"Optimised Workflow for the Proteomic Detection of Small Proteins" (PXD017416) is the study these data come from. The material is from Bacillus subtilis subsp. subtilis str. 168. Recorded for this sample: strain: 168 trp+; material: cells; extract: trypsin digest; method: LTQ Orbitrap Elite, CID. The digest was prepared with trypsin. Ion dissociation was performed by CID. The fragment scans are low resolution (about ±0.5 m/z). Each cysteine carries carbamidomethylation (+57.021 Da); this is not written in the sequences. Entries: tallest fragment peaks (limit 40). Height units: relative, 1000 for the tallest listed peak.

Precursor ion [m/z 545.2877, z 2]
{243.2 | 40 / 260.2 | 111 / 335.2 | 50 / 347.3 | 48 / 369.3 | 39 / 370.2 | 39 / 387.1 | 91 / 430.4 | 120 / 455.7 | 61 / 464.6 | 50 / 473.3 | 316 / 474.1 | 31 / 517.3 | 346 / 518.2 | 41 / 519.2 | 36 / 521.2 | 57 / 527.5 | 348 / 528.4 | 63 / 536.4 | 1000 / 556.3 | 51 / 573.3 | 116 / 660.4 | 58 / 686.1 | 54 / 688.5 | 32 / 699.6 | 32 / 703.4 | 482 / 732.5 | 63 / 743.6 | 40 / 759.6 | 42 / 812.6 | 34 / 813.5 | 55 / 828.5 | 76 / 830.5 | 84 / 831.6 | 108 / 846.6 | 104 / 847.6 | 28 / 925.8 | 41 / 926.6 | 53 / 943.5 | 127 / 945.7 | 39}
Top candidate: GSNQWSGLLK 0.99
Elemental formula: C48H76N14O15; Monoisotopic mass: 1088.5615 Da; Cleavages seen: 7 of 9; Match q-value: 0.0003; Protein: Uncharacterized N-acetyltransferase YesJ (yesJ, O31513); Protein positions: 43-52; Precursor neutral mass: 1088.561 Da
Labelled peaks:
y2-17: 243.2
y2: 260.2
b4-18: 369.3
b4-17: 370.2
b4: 387.1
y4: 430.4
y8(2+): 473.3
y5: 517.3
y5 M+1: 518.2
parent-18(2+): 536.4
b5-17: 556.3
b5: 573.3
b6: 660.4
y6: 703.4
b8: 830.5
y7: 831.6
b9-17: 926.6
b9: 943.5
y8: 945.7